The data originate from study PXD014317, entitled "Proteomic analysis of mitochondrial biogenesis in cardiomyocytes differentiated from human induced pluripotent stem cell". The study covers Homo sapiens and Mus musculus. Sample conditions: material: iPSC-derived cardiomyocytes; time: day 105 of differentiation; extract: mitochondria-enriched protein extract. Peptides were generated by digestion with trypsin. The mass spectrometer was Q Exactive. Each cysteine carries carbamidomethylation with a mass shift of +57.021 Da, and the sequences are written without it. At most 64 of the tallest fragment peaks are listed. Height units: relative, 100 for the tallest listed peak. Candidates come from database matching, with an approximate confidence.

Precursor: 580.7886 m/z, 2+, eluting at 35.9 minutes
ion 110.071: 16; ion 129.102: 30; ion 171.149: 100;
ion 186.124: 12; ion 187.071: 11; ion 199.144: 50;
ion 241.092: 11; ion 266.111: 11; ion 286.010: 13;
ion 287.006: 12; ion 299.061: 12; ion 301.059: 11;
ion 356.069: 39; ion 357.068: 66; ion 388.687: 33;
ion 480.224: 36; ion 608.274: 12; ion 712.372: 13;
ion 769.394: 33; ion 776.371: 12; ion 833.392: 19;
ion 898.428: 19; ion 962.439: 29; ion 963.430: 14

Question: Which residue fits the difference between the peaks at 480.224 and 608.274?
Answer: They sit 128.050 apart, and that matches glutamine (Q) (residue mass 128.059).

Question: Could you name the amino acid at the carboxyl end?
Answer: Arginine (R).

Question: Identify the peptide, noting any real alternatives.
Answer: VVEGPAQAM(ox)SR
Reliability: very high

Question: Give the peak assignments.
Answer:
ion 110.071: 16 [n/a]; ion 129.102: 30 [n/a]; ion 171.149: 100 [a2+];
ion 186.124: 12 [n/a]; ion 187.071: 11 [internal-EG]; ion 199.144: 50 [b2+];
ion 241.092: 11 [n/a]; ion 266.111: 11 [n/a]; ion 286.010: 13 [n/a];
ion 287.006: 12 [n/a]; ion 299.061: 12 [n/a]; ion 301.059: 11 [n/a];
ion 356.069: 39 [n/a]; ion 357.068: 66 [n/a]; ion 388.687: 33 [y7++];
ion 480.224: 36 [y4+]; ion 608.274: 12 [y5+]; ion 712.372: 13 [y7-CH4SO+];
ion 769.394: 33 [y8-CH4SO+]; ion 776.371: 12 [y7+]; ion 833.392: 19 [y8+];
ion 898.428: 19 [n/a]; ion 962.439: 29 [y9+]; ion 963.430: 14 [n/a]

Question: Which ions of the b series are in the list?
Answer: b2.

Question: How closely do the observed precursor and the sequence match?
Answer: Calc. m/z 580.7901, error -2.5 ppm.

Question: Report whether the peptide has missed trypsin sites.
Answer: Missed sites: 0.

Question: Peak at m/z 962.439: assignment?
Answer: Assignment for m/z 962.439: y9+, i.e. the last 9 residues (EGPAQAMSR), charge 1+.